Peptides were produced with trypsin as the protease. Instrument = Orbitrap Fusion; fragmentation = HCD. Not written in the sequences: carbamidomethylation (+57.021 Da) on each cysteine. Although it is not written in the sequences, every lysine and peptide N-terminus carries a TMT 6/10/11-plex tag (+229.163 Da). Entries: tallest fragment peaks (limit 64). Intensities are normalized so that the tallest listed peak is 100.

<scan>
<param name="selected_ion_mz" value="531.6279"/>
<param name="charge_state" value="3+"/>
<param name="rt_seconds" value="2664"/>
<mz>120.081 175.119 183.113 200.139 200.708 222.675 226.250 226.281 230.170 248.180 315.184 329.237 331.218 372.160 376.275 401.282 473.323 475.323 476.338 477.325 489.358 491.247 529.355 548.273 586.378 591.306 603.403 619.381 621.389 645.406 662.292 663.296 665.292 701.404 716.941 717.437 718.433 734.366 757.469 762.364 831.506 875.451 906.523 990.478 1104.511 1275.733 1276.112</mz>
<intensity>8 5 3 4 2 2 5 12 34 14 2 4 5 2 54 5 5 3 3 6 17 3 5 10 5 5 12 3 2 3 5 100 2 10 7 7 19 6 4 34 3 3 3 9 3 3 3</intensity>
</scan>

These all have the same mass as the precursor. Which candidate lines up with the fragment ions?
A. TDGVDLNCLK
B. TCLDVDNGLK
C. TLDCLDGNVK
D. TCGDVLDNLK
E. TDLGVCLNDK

(D)
Matched b and y fragment ions: 4 for A, 5 for B, 2 for C, 13 for D and 4 for E.

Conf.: near certain, 99%
Assigned peaks: 230.17 -> tag ion | 331.22 -> b1 | 376.28 -> y1 | 489.36 -> y2 | 491.25 -> b2 | 548.27 -> b3 | 586.38 -> y3-NH3 | 603.40 -> y3 | 663.30 -> b4 | 701.40 -> y4-NH3 | 718.43 -> y4 | 734.37 -> a5 | 762.36 -> b5 | 831.51 -> y5 | 875.45 -> b6 | 990.48 -> b7 | 1104.51 -> b8